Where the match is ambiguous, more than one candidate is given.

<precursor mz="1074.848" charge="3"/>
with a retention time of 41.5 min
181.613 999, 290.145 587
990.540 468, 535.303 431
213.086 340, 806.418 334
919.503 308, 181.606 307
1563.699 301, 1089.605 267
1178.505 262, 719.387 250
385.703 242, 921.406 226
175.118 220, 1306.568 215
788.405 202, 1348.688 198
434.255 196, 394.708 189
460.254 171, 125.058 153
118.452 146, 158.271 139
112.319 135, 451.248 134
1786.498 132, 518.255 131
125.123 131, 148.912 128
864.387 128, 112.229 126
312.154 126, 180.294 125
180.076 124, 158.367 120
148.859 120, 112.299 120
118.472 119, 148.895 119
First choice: [+304.2071]-ETPSSLAVGSDPDVGSLQEQGSC[+57.0215]VLDDR, 99%
Mods: a TMTpro tag on the N-terminus and carbamidomethylation on C23; Chemical formula: C126[13C]7H217N35[15N]2O53S; Theoretical neutral mass: 3221.5319 Da; Protein's organism: Homo sapiens; Measured neutral mass: 3221.522 Da; Order not fixed by the main ion series: P3-S4, G9-D11, P12-V14, G15-L17, E19-Q20, S22-V24, L25-D26
Fragment annotation: 175.118 is y1, 213.086 is int(DP), 290.145 is y2, 312.154 is int(PDV), 434.255 is b1, 518.255 is y4, 535.303 is b2, 719.387 is b4, 788.405 is b5-H2O, 806.418 is b5, 864.387 is y7, 919.503 is b6, 921.406 is y8, 990.540 is b7, 1089.605 is b8, 1178.505 is y10, 1306.568 is y11, 1348.688 is b11, 1563.699 is y14

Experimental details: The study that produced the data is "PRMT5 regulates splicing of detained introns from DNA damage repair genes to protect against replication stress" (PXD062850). The sample material stems from Homo sapiens. Conditions of this sample: material: Merkel cell carcinoma cells. Enzymatic digestion was performed using trypsin. Acquired on Orbitrap Eclipse with HCD.